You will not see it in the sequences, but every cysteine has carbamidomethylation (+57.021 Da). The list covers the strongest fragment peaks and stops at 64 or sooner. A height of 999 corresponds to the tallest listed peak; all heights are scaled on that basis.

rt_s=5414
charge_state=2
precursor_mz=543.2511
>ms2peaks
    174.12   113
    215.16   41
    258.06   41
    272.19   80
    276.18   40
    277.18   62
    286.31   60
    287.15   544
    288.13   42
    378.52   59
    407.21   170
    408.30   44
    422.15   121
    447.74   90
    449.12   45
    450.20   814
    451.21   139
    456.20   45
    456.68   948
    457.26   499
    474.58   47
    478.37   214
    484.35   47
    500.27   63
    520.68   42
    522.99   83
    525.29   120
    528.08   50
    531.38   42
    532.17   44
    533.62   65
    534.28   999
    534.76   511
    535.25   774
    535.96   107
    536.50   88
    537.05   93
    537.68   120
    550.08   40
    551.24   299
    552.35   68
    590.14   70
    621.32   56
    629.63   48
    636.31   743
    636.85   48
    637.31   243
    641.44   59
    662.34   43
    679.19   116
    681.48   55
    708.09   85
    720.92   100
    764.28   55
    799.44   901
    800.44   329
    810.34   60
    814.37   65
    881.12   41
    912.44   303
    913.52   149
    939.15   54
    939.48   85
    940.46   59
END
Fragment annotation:
276.18  y(2)
407.21  y(3)
478.37  y(4)
535.25  y(5)
636.31  y(6)
799.44  y(7)
912.44  y(8)
456.68  y(8)++
174.12  b(1)
287.15  b(2)
450.20  b(3)
551.24  b(4)
679.19  b(6)
810.34  b(7)
939.48  b(8)
258.06  y(2)-H2O
447.74  y(8)-H2O++
422.15  a(3)
534.28  prec-H2O++
408.30  y(3) M+1
451.21  b(3) M+1
552.35  b(4) M+1
800.44  y(7) M+1
913.52  y(8) M+1
940.46  b(8) M+1
Peptide call: [Acetyl]-MLYTGAMEK - confident, 99%
Mods: acetylation on the N-terminus | Elemental formula: C47H76N10O15S2 | Error: -5.2 ppm | Intensity explained: 70% | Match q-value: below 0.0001 | Source protein: Uncharacterized protein (AB1Y20_017240, A0AB34ICK9) | Protein positions: 1-9 | Taxon: Prymnesium parvum | Order not fixed by the main ion series: none

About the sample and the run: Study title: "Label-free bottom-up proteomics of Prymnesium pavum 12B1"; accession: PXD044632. Biological source: Prymnesium parvum. The sample: strain: 12B1; material: lyophilized cell pellet; extract: tryptic peptides (urea/SDS lysate). Digestion enzyme: trypsin. Acquisition details: instrument Orbitrap Fusion, fragmentation CID. Expect fragment mass errors of up to 0.5 m/z.